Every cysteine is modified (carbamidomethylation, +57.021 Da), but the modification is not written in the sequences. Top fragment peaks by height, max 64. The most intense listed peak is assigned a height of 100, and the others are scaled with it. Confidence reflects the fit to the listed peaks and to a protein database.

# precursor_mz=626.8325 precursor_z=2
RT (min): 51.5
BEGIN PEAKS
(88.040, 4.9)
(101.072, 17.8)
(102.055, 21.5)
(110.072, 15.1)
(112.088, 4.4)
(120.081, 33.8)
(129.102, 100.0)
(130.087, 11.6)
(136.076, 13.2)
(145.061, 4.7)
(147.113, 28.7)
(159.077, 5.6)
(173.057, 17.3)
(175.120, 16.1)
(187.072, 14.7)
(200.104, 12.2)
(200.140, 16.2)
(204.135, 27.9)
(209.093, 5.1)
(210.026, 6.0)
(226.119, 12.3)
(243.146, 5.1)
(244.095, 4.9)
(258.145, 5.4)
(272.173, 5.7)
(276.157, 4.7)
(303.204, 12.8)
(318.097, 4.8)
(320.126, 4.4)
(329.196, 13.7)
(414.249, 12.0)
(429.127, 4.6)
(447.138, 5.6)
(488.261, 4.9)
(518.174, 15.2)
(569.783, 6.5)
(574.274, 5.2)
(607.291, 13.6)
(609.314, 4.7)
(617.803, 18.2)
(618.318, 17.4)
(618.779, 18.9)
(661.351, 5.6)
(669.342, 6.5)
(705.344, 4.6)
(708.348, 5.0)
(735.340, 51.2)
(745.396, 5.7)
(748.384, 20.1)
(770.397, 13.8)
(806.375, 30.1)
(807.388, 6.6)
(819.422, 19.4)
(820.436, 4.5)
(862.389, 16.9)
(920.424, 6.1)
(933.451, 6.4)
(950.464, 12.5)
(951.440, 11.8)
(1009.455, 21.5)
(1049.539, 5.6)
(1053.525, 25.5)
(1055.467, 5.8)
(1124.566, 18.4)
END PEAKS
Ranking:
1. KASFASASAEVGK: 99%
Mods: none | Elemental formula: C54H89N15O19 | Calculated monoisotopic mass: 1251.6459 Da | Precursor error: +3.6 ppm | Intensity explained: 43% | Backbone bonds with an ion: 8 of 12 | Source protein: Ribosomal RNA-processing protein 8 (RRP8, O43159) | Organism: Homo sapiens
Labelled peaks:
  129.102 y1-H2O
  120.081 Imm-F
  147.113 y1
  204.135 y2
  1053.525 y11
  102.055 Imm-E
  748.384 y8
  819.422 y9
  1124.566 y12
  618.318 parent-NH3++
  200.140 b2
  303.204 y3
  950.464 b10
  130.087 y1-NH3
  1049.539 b11
  661.351 y7

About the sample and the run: The sample was taken from Homo sapiens. Sample conditions: material: glioblastoma cell line cells. Fragmentation = HCD.